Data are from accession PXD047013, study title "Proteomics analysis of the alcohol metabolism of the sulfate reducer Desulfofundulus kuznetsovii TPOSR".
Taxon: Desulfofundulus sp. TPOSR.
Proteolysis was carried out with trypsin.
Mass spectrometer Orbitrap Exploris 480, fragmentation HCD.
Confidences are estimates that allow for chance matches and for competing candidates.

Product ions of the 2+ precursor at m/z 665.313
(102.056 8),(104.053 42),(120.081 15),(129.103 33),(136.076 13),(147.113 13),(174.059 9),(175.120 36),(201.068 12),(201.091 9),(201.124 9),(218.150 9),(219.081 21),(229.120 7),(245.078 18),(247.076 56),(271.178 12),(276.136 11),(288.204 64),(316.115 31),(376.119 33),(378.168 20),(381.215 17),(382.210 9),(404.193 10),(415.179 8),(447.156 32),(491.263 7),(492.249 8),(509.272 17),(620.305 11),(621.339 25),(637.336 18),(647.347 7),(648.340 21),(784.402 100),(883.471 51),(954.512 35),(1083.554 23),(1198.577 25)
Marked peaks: y1 +K (147.113), y2 +A (218.150), y3 +Y (381.215), y4 +Q (509.272), y5 +Q (637.336), y6 +F (784.402), y7 +V (883.471), y8 +A (954.512), y9 +E (1083.554), y10 +D (1198.577), b2 +MD (247.076), b3 +E (376.119), b4 +A (447.156), y1-H2O (129.103), y2-NH3 (201.124), y4-H2O (491.263), y4-NH3 (492.249), y5-NH3 (620.305), a2 (219.081), internal-DE (245.078), internal-FQ (276.136), internal-DEA (316.115), internal-FQQ (404.193), imm. E (102.056), imm. M (104.053), imm. F (120.081), imm. Y (136.076)
Candidate sequences:
1. MDEAVFQQYAK (almost certain)
Molecular formula: C59H88N14O19S
Calculated mass: 1328.6071 Da
Matched intensity: 74%
Cleavages seen: 10 of 10
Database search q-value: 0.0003
Protein: Polymerase beta nucleotidyltransferase domain-containing protein (SAMN02745219_00738, A0A1M6CSD9)
Observed mass: 1328.611 Da
Cleavage: one end was not made by the enzyme